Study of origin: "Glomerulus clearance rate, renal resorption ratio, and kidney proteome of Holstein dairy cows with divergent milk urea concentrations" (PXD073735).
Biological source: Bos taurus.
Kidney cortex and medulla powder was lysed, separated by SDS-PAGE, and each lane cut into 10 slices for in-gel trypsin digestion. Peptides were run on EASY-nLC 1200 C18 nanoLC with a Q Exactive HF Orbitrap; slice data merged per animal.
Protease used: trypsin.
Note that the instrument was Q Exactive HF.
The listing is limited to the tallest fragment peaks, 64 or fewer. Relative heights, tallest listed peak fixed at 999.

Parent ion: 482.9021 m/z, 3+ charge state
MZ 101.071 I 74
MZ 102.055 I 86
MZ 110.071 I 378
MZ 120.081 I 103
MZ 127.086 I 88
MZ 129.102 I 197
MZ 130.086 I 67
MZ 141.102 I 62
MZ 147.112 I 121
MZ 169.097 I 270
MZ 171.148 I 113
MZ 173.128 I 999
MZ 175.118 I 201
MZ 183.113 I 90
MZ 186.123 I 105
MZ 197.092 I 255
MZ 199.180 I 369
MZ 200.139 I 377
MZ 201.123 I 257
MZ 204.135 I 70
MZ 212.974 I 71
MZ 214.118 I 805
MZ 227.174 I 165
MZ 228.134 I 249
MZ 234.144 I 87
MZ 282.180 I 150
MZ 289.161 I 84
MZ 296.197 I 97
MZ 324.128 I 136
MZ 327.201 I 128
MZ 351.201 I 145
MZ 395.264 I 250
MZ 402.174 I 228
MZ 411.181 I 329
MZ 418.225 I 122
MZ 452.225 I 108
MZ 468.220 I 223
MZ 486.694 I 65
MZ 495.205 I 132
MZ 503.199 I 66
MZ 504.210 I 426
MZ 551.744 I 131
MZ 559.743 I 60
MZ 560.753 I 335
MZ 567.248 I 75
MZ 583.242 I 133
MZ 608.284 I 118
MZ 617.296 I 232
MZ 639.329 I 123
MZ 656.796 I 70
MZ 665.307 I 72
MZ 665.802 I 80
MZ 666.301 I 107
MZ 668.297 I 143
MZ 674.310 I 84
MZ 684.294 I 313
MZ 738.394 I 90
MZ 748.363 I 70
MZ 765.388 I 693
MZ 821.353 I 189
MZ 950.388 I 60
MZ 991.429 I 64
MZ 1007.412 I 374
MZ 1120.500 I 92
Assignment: VNLIGEH[Oxidation]TDYNR (prob. 65%)
Fragment annotation:
immonium E: 102.055
immonium H: 110.071
y1: 175.118
a2: 186.123
b2-NH3: 197.092
int LI-CO: 199.180
int NL-CO: 200.139
b2: 214.118
int LI: 227.174
int NL: 228.134
y2: 289.161
b3: 327.201
y6-H2O 2+: 402.174
y6 2+: 411.181
y3: 452.225
y8-H2O 2+: 495.205
y8 2+: 504.210
y9-H2O 2+: 551.744
y9 2+: 560.753
y4: 567.248
y10-H2O 2+: 608.284
y10 2+: 617.296
y11-H2O 2+: 665.307
y11-NH3 2+: 665.802
y11-NH3 2+ isotope: 666.301
y5: 668.297
y11 2+: 674.310
y6: 821.353
y7: 950.388
y8: 1007.412
y9: 1120.500